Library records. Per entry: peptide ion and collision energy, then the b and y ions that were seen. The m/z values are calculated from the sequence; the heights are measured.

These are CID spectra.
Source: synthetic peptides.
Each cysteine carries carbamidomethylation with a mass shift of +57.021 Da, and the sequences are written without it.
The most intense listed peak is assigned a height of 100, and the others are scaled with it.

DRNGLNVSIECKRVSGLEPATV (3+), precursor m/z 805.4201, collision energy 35
387.2238 7 y4
428.7172 1 b8^2
658.8532 1 y12^2
670.3267 3 b6
723.3745 5 y13^2
769.3951 4 b7
771.8939 5 b13^2
773.4039 4 y8
779.9165 2 y14^2
821.4281 2 b14^2
856.4272 6 b8
864.9442 3 b15^2
893.4548 3 b16^2
949.9969 16 b17^2
969.5112 3 b9
1014.5182 100 b18^2
1028.5735 2 y10
1098.5538 14 b10

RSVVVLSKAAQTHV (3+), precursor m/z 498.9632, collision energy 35
255.1452 13 y2
271.1765 4 b5^2
313.6665 2 y6^2
327.7185 6 b6^2
343.2088 4 b3
356.1928 12 y3
371.2345 8 b7^2
377.7140 15 y7^2
421.2299 20 y8^2
435.2820 5 b8^2
442.2773 25 b4
470.8005 32 b9^2
477.7720 14 y9^2
484.2514 22 y4
506.3191 2 b10^2
527.3062 5 y10^2
541.3456 76 b5
555.2885 42 y5
570.3484 9 b11^2
620.8723 14 b12^2
626.3256 100 y6
654.4297 82 b6
669.8906 6 y13^2
689.4017 53 b13^2
741.4617 58 b7
754.4206 13 y7
841.4526 18 y8
869.5567 7 b8
954.5367 4 y9

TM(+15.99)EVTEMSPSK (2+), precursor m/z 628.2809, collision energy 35
234.1448 2 y2
249.0903 24 b2
331.1976 24 y3
378.1329 20 b3
418.2296 33 y4
439.7180 2 y8^2
477.2014 27 b4
504.2393 2 y9^2
549.2701 22 y5
577.7570 4 y10^2
578.2490 10 b5
678.3127 22 y6
707.2916 6 b6
779.3604 84 y7
838.3321 12 b7
878.4288 37 y8
925.3641 10 b8
1007.4714 100 y9
1109.4490 6 b10

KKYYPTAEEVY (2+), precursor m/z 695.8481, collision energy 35
257.1972 2 b2
281.1496 4 y2
420.2605 4 b3
426.7343 1 b7^2
491.2556 2 b8^2
539.2347 1 y4
555.7769 21 b9^2
583.3239 28 b4
605.3112 100 b10^2
680.3766 1 b5
781.4243 3 b6
808.3723 15 y7
852.4614 4 b7
971.4357 3 y8
981.5040 6 b8
1110.5466 11 b9
1209.6150 5 b10
1262.5940 2 y10

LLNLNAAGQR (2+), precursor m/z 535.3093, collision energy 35
175.1190 10 y1
227.1754 21 b2
251.6402 1 y5^2
303.1775 7 y2
308.6617 1 y6^2
341.2183 30 b3
360.1990 47 y3
422.2252 32 y8^2
431.2361 50 y4
454.3024 21 b4
478.7672 25 y9^2
502.2732 42 y5
568.3453 11 b5
616.3162 87 y6
639.3824 17 b6
710.4196 15 b7
729.4002 34 y7
767.4410 5 b8
843.4431 100 y8
895.4996 8 b9
956.5272 2 y9

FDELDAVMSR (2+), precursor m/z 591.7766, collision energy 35
175.1190 1 y1
262.1510 15 y2
263.1026 31 b2
392.1452 29 b3
393.1915 72 y3
460.7289 5 y8^2
492.2599 38 y4
505.2293 33 b4
563.2970 42 y5
620.2562 19 b5
678.3239 100 y6
691.2933 15 b6
790.3618 31 b7
791.4080 55 y7
920.4506 45 y8
921.4022 27 b8
1008.4343 3 b9
1035.4775 8 y9

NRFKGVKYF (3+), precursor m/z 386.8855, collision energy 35
136.0793 6 b2^2
166.0863 41 y1
271.1513 32 b2
273.6610 10 b4^2
278.6601 3 y4^2
302.1717 10 b5^2
307.1708 14 y5^2
329.1496 20 y2
415.7534 100 b7^2
418.2197 35 b3
444.7525 4 y7^2
457.2445 37 y3
497.2851 45 b8^2
522.8031 7 y8^2
546.3147 48 b4
556.3130 8 y4
603.3362 1 b5
613.3344 51 y5
702.4045 14 b6
741.4294 1 y6

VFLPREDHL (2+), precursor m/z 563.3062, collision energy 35
247.1441 39 b2
269.1608 7 y2
360.2282 12 b3
384.1878 29 y3
429.2294 3 b7^2
440.2378 48 y7^2
457.2809 3 b4
497.7589 84 b8^2
513.2303 23 y4
613.3820 2 b5
669.3315 3 y5
742.4246 14 b6
766.3842 100 y6
857.4516 20 b7
879.4683 41 y7
994.5105 8 b8
1026.5367 5 y8